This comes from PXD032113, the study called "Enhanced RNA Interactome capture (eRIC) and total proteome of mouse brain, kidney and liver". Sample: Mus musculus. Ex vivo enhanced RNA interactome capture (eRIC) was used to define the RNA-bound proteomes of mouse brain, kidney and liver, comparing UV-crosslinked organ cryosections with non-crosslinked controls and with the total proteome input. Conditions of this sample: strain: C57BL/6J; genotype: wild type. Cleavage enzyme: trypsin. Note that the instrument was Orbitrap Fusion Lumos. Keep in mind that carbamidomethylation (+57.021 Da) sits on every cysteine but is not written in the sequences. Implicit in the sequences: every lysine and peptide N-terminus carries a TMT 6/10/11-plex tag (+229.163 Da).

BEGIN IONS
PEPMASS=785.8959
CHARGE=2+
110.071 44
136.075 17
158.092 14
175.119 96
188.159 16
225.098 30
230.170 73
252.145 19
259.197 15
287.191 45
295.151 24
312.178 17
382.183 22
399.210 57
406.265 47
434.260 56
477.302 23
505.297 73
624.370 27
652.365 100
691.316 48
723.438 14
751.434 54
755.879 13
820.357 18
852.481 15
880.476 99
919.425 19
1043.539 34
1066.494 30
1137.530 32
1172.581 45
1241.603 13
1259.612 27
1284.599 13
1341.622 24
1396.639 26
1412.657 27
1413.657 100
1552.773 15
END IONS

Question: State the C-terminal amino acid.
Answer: Arginine, R.

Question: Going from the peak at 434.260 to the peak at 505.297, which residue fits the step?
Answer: The gap comes to 71.037. The residue that fits is alanine (A), residue mass 71.037.

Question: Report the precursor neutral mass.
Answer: 1569.777 Da, found by subtracting 1.00728 from the m/z and multiplying the difference by 2.

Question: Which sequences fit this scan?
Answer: GFAFVEYESHR
Confidence in the match: 0.99

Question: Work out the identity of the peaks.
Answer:
110.071  immonium H
136.075  immonium Y
158.092  y1-NH3
175.119  y1
225.098  internal SH
230.170  intact tag
259.197  a1
287.191  b1
295.151  y2-NH3
312.178  y2
382.183  y3-NH3
399.210  y3
406.265  a2
434.260  b2
477.302  a3
505.297  b3
624.370  a4
652.365  b4
691.316  y5
723.438  a5
751.434  b5
820.357  y6
852.481  a6
880.476  b6
919.425  y7
1043.539  b7
1066.494  y8
1137.530  y9
1172.581  b8
1241.603  b9-H2O
1259.612  b9
1284.599  y10